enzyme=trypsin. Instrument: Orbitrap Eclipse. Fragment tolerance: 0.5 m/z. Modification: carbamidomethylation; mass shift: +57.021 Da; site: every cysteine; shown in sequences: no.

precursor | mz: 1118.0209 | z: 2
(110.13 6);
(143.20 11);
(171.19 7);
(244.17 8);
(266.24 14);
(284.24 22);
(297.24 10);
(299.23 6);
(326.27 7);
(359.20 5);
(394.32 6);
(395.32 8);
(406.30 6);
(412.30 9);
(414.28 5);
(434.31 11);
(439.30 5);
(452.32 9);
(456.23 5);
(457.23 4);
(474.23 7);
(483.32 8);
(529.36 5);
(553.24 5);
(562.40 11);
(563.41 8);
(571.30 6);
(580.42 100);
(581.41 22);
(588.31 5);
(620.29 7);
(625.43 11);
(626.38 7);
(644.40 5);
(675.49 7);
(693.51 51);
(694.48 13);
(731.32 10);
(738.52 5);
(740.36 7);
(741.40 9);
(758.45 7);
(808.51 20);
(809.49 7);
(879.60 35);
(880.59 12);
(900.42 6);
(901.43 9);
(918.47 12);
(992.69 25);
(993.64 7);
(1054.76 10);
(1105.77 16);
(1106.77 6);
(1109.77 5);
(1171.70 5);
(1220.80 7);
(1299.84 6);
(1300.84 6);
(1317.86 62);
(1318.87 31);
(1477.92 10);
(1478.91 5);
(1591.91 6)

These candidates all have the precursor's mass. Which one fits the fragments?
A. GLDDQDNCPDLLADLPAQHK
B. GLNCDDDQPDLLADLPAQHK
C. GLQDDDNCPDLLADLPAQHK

Answer: C, GLQDDDNCPDLLADLPAQHK. For the b and y ions, the match counts are 19 for A, 15 for B and 21 for C.

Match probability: 99%
Peak labels: {"imm(H)": 110.13, "a2": 143.20, "b2": 171.19, "y2-H2O": 266.24, "y2": 284.24, "b3": 299.23, "y3-H2O": 394.32, "y3-NH3": 395.32, "y3": 412.30, "b4": 414.28, "y4": 483.32, "b5": 529.36, "y5-H2O": 562.40, "y5": 580.42, "y5 13C": 581.41, "b6": 644.40, "y6-H2O": 675.49, "y6": 693.51, "y6 13C": 694.48, "b7-H2O": 740.36, "b7-NH3": 741.40, "b7": 758.45, "y7": 808.51, "y7 13C": 809.49, "y8": 879.60, "y8 13C": 880.59, "b8-H2O": 900.42, "b8-NH3": 901.43, "b8": 918.47, "y9": 992.69, "y9 13C": 993.64, "y10": 1105.77, "y10 13C": 1106.77, "y11": 1220.80, "y12-H2O": 1299.84, "y12-NH3": 1300.84, "y12": 1317.86, "y12 13C": 1318.87, "y13": 1477.92, "y13 13C": 1478.91, "y14": 1591.91}